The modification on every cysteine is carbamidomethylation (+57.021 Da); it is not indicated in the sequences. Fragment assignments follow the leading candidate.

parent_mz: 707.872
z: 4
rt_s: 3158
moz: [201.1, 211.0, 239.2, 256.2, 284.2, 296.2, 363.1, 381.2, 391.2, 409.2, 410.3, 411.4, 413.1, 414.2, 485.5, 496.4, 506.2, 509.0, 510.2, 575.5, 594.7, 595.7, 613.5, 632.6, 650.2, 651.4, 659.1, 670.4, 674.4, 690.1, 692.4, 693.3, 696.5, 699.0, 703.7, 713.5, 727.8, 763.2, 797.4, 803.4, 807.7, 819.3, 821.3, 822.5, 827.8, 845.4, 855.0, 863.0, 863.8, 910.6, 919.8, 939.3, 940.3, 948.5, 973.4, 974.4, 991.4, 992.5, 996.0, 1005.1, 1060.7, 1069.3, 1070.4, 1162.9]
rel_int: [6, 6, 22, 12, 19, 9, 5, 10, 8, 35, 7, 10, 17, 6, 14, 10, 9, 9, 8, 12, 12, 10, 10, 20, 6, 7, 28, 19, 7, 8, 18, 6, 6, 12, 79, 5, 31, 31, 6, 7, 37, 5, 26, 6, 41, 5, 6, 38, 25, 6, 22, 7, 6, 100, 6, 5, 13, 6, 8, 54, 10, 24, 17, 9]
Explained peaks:
594.7: y10++
659.1: y11++ +Q
727.8: y12++ +H
485.5: y12+++
763.2: y13++ +A
509.0: y13+++
827.8: y14++ +E
863.0: y15++ +A
948.5: y17++ +GL
632.6: y17+++
670.4: y18+++ +L
1069.3: y19++ +E
807.7: y21+++ +PW
239.2: b2 +HT
296.2: b3 +G
409.2: b4 +L
506.2: b5 +P
692.4: b6 +W
821.3: b7 +E
411.4: b7++
991.4: b9 +LG
496.4: b9++
910.6: y16-H2O++
391.2: b4-H2O
674.4: b6-H2O
803.4: b7-H2O
973.4: b9-H2O
211.0: a2
381.2: a4
703.7: precursor-H2O++++
410.3: b4 iso1
693.3: b6 iso1
822.5: b7 iso1
992.5: b9 iso1
Candidate: HTGLPWELGLAEAHQTLMLNGLRDR - very high, 99%
Modified residues: none | Chemical formula: C124H198N38O36S | Calculated mass: 2827.4552 Da | Explained intensity: 68% | Bond coverage: 14 of 24 | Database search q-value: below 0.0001 | Taxon: Bacillus subtilis

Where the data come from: The biological source of the sample is Bacillus subtilis subsp. subtilis NCIB 3610 = ATCC 6051 = DSM 10. Sample details: strain: NCIB 3610; material: pellicle biofilm cells; time: 28 h. Protease: trypsin. How were the ions fragmented? By HCD. MS2 resolution: low (0.5 m/z tolerance).